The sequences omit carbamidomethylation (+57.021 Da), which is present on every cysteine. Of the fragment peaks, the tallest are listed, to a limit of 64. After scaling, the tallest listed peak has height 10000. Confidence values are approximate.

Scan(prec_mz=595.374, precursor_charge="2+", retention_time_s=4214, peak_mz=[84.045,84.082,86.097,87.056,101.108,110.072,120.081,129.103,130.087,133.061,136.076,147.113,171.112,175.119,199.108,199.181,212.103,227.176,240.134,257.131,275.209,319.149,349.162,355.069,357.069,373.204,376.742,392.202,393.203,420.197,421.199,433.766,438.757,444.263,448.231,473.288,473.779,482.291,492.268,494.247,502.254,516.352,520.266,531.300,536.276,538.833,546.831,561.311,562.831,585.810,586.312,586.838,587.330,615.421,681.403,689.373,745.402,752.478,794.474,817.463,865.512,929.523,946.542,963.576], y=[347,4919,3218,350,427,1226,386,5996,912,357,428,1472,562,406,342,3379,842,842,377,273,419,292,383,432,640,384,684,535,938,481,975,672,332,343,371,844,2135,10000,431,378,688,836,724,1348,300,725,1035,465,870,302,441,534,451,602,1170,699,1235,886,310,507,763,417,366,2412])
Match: LLPNHVLQKK - very strong
Modified residues: none
Elemental formula: C55H96N16O13
Calculated mass: 1188.7343 Da
Protein match: Poly(A) polymerase alpha (PAPOLA, P51003)
Location: 496-505
Protein's organism: Homo sapiens
Residues whose order the peaks leave open: L7-Q8
What each peak is: 84.045 [Imm-Q-NH3], 84.082 [Imm-K-NH3], 86.097 [Imm-L/I], 87.056 [Imm-N], 101.108 [Imm-K], 110.072 [Imm-H], 129.103 [y1-H2O], 130.087 [y1-NH3], 147.113 [y1], 199.181 [a2], 212.103 [int(PN)], 227.176 [b2], 275.209 [y2], 349.162 [int(PNH)], 376.742 [y6(2+)], 433.766 [y7(2+)], 448.231 [int(PNHV)], 473.779 [y8-NH3(2+)], 482.291 [y8(2+)], 516.352 [y4], 538.833 [y9(2+)], 615.421 [y5], 689.373 [int(PNHVLQ)], 752.478 [y6], 946.542 [y8-NH3], 963.576 [y8]

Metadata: Species of origin: Homo sapiens. Experimental condition: material: glioblastoma cell line cells. Note that fragmentation was by HCD.